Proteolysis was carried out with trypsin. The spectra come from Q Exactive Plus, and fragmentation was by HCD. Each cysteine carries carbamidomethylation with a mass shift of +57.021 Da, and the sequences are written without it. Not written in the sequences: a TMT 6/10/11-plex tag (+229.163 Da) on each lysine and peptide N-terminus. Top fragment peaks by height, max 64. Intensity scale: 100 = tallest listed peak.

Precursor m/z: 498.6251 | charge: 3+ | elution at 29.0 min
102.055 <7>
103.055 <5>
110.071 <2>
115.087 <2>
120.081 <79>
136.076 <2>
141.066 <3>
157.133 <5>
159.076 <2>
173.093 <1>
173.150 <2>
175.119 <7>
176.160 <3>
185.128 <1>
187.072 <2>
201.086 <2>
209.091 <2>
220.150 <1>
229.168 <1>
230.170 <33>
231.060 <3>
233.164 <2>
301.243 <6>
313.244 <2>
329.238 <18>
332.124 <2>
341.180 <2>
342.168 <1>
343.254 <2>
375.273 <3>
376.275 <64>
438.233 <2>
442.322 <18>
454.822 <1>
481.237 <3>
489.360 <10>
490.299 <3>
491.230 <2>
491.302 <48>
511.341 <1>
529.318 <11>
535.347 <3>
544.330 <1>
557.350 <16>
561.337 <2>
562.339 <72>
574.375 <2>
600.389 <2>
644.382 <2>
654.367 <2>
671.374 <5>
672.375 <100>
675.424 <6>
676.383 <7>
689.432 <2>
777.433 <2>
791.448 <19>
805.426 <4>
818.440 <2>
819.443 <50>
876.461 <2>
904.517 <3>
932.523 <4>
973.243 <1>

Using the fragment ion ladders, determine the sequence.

The precursor, m/z 498.6251 with charge state 3+, has neutral mass 1492.853 Da.

y ions read from the C-terminal end; the starting point is water plus a proton (19.018):
y1 376.275: +357.257 = K(+229.16)
y2 491.302: +115.027 = D
y3 562.339: +71.037 = A
y4 675.424: +113.085 = L/I
Gap from the last y ion to MH+: 818.44 = residues not identified by this step

The b series is read from the N-terminus and starts from a proton (1.007):
b1 329.238: +328.231 = V with the terminal +229.16
b2 442.322: +113.084 = L/I
b3 557.350: +115.028 = perhaps D
b4 672.375: +115.025 = D
b5 819.443: +147.068 = F
b6 932.523: +113.080 = L/I
Whole peptide (MH+, less water) minus the last b ion: 543.33 = a gap consistent with K(+229.16) + W

Putting the steps together: VL(115.028 Da)DFLADK. This is not a full sequence. Mass does not tell L from I, so L stands for either.

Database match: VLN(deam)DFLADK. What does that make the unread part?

115.028: N(deam), 115.027 by calculation
Calculated mass 1492.854 Da; observed 1492.853 Da.

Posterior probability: 99%
Fragment assignments: y1 376.28, y2 491.30, y3 562.34, y4 675.42, b1 329.24, b2 442.32, b3 557.35, b4 672.38, b5 819.44, b6 932.52, y3-H2O 544.33, b4-H2O 654.37, a1 301.24, a4 644.38, a5 791.45, internal LA-CO 157.13, internal AD-CO 159.08, internal LA 185.13, internal AD 187.07, internal N(deam)D 231.06, imm(F) 120.08, intact tag 230.17